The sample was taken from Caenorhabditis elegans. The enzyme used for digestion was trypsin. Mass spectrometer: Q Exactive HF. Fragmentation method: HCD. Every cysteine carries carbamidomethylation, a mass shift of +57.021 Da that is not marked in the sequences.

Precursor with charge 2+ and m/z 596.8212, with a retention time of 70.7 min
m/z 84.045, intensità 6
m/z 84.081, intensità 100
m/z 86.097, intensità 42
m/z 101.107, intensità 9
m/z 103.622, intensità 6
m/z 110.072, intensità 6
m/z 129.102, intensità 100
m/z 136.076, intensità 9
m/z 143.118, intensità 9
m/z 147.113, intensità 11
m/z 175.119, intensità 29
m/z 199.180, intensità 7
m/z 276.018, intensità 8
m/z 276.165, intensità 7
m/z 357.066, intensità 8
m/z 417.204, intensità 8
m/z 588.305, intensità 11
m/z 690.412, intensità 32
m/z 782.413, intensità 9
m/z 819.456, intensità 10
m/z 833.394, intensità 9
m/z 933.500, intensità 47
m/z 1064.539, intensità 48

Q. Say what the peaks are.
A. 175.12 is y1 +R, 690.41 is y6, 819.46 is y7 +E, 933.50 is y8 +N, 1064.54 is y9 +M, 101.11 is a1, 588.31 is precursor-17^2, 84.05 is immonium E-18, 84.08 is immonium K-17, 86.10 is immonium L/I

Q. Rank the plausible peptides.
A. KMNESITTLR, probability 99%